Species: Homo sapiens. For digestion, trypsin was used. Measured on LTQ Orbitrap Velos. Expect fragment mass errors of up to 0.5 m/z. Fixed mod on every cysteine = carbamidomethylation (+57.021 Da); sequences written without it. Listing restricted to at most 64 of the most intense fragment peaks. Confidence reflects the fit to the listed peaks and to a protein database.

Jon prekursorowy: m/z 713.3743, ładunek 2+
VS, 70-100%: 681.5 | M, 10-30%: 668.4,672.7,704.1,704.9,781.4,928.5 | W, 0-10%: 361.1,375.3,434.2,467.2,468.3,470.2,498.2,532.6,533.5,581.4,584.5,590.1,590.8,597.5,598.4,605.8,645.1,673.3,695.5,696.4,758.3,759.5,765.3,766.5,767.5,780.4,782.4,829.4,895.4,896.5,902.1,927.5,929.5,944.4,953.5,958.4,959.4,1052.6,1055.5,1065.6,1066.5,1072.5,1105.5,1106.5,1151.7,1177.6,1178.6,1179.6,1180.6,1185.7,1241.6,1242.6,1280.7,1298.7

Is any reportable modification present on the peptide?
Yes. Modification(s): oxidation on M1, a heavy SILAC label on K10 and a heavy SILAC label on R11.

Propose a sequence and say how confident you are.
M(ox)VNHFIAEFK(+8)R(+10) (prob. 0.99)

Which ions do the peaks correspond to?
y3 at 468.3; b4 at 498.2; y8++ at 533.5; y4 at 597.5; y5 at 668.4; precursor-H2O++ at 704.1; b6 at 758.3; b6 M+1 at 759.5; y6 at 781.4; y6 M+1 at 782.4; b7 at 829.4; y7 at 928.5; y7 M+1 at 929.5; b8 at 958.4; b8 M+1 at 959.4; y8 at 1065.6; y8 M+1 at 1066.5; b9 at 1105.5; b9 M+1 at 1106.5; y9 at 1179.6; y9 M+1 at 1180.6; b10 at 1241.6; b10 M+1 at 1242.6